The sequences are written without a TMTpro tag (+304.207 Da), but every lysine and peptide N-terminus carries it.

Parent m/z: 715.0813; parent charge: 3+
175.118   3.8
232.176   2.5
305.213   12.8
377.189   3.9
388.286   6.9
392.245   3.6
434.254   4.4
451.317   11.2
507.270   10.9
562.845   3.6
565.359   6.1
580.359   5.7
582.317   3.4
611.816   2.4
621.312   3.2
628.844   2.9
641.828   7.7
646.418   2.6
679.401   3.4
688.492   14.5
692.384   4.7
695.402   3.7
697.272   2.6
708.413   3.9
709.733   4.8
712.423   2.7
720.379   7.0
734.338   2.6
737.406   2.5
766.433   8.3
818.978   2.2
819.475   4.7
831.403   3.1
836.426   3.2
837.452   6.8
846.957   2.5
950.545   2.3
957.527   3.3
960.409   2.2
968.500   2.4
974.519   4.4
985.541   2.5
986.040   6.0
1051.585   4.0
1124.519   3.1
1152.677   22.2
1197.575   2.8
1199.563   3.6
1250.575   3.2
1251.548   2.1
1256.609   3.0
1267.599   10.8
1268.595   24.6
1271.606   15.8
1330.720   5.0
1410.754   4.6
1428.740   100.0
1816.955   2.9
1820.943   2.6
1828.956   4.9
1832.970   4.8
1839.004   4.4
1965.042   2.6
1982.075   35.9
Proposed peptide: SDGGVKPQSNNK, probability 0.99
Formula: C73[13C]21H158N20[15N]6O29; Theoretical neutral mass: 2142.2215 Da; Bond coverage: 9 of 11
Peak annotations: 305.213 = intact tag; 392.245 = b(1); 451.317 = y(1); 507.270 = b(2); 565.359 = y(2); 621.312 = b(4); 679.401 = y(3); 692.384 = a(5); 712.423 = y(7) 2+; 720.379 = b(5); 766.433 = y(4); 818.978 = y(10) 2+; 846.957 = b(11) 2+; 974.519 = y(6)-NH3; 1152.677 = b(6)

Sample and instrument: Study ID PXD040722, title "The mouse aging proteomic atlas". The sample comes from Mus musculus. Recorded for this sample: strain: C57BL/6J; genotype: wild type; mixed in run: ages 6, 15, 24 and 30 months. Peptides were generated by digestion with trypsin. Acquisition was done on Orbitrap Fusion Lumos.